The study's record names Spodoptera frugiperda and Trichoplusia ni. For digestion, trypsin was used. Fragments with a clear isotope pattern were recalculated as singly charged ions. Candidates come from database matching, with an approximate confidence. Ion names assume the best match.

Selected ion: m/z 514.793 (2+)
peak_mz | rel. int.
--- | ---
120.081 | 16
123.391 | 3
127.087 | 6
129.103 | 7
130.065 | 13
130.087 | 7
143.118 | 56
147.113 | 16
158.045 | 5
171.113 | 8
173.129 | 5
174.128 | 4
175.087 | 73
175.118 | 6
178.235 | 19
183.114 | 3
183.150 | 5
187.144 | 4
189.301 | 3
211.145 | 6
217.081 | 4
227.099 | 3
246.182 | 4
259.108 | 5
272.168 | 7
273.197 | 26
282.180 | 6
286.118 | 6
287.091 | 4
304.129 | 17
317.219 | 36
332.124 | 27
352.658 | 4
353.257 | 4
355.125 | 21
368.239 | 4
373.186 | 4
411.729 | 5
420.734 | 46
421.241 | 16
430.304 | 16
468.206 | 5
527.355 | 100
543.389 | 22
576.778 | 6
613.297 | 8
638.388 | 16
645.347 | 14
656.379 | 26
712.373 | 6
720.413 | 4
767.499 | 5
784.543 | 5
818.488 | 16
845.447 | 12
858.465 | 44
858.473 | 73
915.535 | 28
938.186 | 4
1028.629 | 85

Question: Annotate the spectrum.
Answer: 147.113 -> y1 +K, 246.182 -> y2 +V, 317.219 -> y3 +A, 430.304 -> y4 +L, 527.355 -> y5 +P, 858.473 -> y7 +W[+15.9949]E, 171.113 -> b2 +GI, 373.186 -> b3 +W[+15.9949], 712.373 -> b6 +EPL, 129.103 -> y1-H2O, 130.087 -> y1-NH3, 638.388 -> y6-H2O, 420.734 -> y7-H2O++, 143.118 -> a2, 282.180 -> PLA internal

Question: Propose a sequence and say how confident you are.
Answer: GIW[+15.9949]EPLAVK
Confidence: very likely

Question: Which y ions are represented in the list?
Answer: y1, y2, y3, y4, y5 and y7.

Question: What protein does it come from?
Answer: T-complex protein 1 subunit gamma (LOC118274007, A0A2H1VVJ7, Spodoptera frugiperda), residues 489 to 497 (not unique: other genes encoding it, 1).